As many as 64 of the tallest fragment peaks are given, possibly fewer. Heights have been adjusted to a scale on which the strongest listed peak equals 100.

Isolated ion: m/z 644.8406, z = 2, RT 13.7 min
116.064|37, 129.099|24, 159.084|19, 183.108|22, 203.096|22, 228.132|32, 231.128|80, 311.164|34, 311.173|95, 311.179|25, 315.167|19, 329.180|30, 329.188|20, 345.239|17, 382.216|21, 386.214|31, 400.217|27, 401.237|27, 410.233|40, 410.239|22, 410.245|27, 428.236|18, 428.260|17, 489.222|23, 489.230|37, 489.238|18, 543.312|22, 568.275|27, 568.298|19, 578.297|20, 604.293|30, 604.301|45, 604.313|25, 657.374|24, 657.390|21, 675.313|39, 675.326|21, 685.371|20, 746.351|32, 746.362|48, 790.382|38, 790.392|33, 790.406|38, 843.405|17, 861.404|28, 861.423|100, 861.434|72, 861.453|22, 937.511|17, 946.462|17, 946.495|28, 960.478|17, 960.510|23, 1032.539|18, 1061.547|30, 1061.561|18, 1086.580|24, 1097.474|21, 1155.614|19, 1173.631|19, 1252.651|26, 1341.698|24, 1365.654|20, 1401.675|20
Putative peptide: GAVTVAWKADSSP
How sure: firm, 99%
Runners-up: none in contention
Elemental formula: C57H89N15O19
Calculated monoisotopic mass: 1287.6459 Da
Matched intensity: 30%
Bonds covered: 7 of 12
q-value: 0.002
Neutral mass: 1287.667 Da
Residues the ladder does not order: G1-V3, K8-S11
Ion assignments:
  311.173 b_4-H2O
  790.382 y_7
  228.132 b_3
  386.214 int(AWK)
  1061.547 y_10
  329.180 b_4
  604.293 y_6
  861.404 y_8
  657.374 a_7
  1086.580 b_11
  410.239 b_5-H2O
  203.096 y_2
  685.371 b_7
  578.297 b_12-H2O²⁺
  315.167 int(KAD)
  1173.631 b_12
  1155.614 b_12-H2O
  843.405 y_8-H2O
  960.478 y_9
  428.260 b_5

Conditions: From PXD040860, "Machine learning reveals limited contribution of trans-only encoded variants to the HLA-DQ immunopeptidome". The analysed material came from Homo sapiens. Recorded for this sample: run type: fraction series; strain: IHW09061; material: HLA-homozygous B lymphoblastoid cells; medium: RPMI with 15% fetal bovine serum and sodium pyruvate; extract: HLA-DQ-bound peptides (SPVL3 antibody affinity eluate); fraction: RP-HPLC fraction 19. Data were acquired on peptides that had not been treated with a protease. Instrument used: TripleTOF 5600.